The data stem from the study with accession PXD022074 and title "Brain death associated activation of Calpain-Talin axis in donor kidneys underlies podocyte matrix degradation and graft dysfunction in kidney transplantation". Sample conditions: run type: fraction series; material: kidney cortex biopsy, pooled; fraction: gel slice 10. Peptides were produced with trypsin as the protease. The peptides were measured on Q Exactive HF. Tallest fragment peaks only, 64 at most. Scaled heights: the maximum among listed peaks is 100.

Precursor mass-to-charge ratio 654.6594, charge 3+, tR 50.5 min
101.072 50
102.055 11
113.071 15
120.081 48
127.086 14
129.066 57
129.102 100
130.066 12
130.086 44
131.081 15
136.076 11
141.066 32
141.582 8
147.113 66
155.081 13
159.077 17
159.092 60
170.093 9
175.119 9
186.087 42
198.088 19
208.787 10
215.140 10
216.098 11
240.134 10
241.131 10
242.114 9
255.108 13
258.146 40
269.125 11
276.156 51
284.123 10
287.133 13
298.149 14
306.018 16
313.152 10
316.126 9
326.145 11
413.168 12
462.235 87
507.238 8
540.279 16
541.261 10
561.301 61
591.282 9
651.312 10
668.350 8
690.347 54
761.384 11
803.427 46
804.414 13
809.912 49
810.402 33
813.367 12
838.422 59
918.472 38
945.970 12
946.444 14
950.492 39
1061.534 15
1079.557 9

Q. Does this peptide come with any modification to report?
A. No modifications to list.

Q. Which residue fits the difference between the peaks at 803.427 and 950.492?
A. A gap of 147.065 fits phenylalanine (F), residue mass 147.068.

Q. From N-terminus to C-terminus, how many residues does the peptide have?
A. Peptide length = 18 residues.

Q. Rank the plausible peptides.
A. AGGTGPGEEKQFLEVWEK
Match confidence: 99%

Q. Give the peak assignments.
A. 129.102 = y(1)-H2O, 462.235 = y(3), 147.113 = y(1), 561.301 = y(4), 159.092 = Imm-W, 838.422 = y(14)++, 129.066 = b(2), 690.347 = y(5), 276.156 = y(2), 101.072 = a(2), 809.912 = y(13)++, 120.081 = Imm-F, 803.427 = y(6), 130.086 = y(1)-NH3, 186.087 = b(3), 258.146 = y(2)-H2O, 950.492 = y(7), 141.066 = int(GT-H2O), 198.088 = int(GGT-H2O), 159.077 = int(GT), 1061.534 = y(8)-NH3, 131.081 = int(GT-CO), 127.086 = int(GP-CO), 155.081 = int(GP), 287.133 = b(4), 945.970 = y(17)++, 130.066 = y(2)-NH3++, 413.168 = int(PGEE), 269.125 = b(4)-H2O, 326.145 = b(5)-H2O, 761.384 = y(12)++, 216.098 = int(GGT), 102.055 = Imm-E, 313.152 = int(GTGP), 284.123 = int(PGE), 541.261 = int(PGEEK), 668.350 = y(10)++